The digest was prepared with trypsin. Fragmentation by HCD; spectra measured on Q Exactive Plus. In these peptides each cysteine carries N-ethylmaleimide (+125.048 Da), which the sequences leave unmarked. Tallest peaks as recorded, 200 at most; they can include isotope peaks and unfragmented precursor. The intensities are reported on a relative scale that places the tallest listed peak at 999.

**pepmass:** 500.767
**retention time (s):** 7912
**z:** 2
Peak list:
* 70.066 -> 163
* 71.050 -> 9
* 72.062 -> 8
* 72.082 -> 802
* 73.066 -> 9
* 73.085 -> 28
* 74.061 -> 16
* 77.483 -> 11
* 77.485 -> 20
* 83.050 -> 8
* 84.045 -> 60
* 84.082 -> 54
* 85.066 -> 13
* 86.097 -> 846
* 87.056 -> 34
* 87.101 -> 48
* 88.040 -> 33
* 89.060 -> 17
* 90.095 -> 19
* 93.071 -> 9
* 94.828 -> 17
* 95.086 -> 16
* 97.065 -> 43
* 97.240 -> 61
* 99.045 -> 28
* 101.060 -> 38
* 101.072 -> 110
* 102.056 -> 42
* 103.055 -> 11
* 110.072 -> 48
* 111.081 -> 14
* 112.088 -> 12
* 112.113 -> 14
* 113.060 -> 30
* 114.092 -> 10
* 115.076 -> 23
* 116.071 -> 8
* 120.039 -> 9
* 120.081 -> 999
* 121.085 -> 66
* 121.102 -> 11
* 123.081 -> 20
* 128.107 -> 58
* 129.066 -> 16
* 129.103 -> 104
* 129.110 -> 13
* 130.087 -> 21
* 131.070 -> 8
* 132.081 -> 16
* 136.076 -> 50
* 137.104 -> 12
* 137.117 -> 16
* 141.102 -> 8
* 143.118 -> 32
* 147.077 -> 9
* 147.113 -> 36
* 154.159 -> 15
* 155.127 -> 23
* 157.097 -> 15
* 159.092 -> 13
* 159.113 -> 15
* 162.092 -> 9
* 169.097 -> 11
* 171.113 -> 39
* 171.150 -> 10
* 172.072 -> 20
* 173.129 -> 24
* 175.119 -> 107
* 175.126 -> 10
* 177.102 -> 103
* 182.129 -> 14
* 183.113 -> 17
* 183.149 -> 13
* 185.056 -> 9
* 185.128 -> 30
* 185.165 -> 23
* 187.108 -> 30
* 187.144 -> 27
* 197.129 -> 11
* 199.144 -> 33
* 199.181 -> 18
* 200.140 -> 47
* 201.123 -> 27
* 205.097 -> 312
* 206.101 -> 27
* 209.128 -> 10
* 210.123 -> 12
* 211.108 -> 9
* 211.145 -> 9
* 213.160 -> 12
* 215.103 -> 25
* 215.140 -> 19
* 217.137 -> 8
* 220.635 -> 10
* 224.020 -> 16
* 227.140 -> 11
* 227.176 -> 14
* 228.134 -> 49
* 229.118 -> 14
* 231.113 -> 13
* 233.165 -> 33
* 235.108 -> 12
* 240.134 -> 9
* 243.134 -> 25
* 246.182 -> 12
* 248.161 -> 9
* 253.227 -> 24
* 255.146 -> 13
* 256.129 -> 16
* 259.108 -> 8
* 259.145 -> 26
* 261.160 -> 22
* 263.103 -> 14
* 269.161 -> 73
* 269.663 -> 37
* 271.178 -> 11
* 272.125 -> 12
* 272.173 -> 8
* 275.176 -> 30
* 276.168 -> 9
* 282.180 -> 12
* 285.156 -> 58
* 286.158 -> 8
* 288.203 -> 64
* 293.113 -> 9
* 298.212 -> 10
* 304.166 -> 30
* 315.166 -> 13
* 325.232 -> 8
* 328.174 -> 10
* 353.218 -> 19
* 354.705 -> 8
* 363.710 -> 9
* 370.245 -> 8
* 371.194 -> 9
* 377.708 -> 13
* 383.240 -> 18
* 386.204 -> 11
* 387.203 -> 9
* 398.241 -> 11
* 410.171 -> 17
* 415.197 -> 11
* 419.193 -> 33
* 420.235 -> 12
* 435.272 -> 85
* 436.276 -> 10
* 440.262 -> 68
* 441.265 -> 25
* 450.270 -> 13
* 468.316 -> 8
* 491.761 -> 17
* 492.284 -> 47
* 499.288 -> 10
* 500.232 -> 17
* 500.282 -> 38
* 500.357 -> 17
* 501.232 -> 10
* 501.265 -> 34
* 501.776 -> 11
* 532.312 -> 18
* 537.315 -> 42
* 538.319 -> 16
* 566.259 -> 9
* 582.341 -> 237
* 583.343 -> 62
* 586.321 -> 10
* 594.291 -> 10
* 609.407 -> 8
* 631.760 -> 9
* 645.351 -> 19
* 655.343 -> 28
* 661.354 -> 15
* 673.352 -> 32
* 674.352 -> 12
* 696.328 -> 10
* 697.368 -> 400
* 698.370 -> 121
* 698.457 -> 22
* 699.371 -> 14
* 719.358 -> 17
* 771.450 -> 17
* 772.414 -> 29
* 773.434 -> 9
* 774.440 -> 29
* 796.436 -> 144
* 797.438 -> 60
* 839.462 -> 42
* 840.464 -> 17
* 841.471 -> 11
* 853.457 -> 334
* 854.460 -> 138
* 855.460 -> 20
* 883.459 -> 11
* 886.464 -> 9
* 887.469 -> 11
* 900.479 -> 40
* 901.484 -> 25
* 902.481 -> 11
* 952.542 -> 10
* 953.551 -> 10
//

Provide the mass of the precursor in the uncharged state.
The m/z less the proton mass (1.00728), all multiplied by 2, is 999.519 Da.

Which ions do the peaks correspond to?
{"175.119": "y1", "288.203": "y2", "435.272": "y3", "582.341": "y4", "697.368": "y5", "796.436": "y6", "853.457": "y7", "205.097": "b2", "304.166": "b3", "419.193": "b4", "566.259": "b5", "271.178": "y2-NH3", "177.102": "a2", "276.168": "a3", "491.761": "precursor-H2O 2+", "129.103": "internal-GV-CO", "157.097": "internal-GV", "187.108": "internal-VD-CO", "215.103": "internal-VD", "233.165": "internal-FI-CO", "235.108": "internal-DF-CO", "261.160": "internal-FI", "263.103": "internal-DF", "272.125": "internal-GVD", "410.171": "internal-DFF", "72.082": "Imm-V", "86.097": "Imm-L/I", "88.040": "Imm-D", "112.088": "Imm-R-NH3", "120.081": "Imm-F", "73.085": "Imm-V isotope", "87.101": "Imm-L/I isotope", "121.085": "Imm-F isotope", "206.101": "b2 isotope", "436.276": "y3 isotope", "583.343": "y4 isotope", "698.370": "y5 isotope", "699.371": "y5 2nd isotope", "797.438": "y6 isotope", "854.460": "y7 isotope", "855.460": "y7 2nd isotope"}

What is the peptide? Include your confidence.
FGVDFFIR [confident]

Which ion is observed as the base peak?
m/z 120.081, ion Imm-F, the immonium ion of phenylalanine.

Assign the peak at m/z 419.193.
The peak at m/z 419.193 is b4: the first 4 residues (FGVD), charge 1+.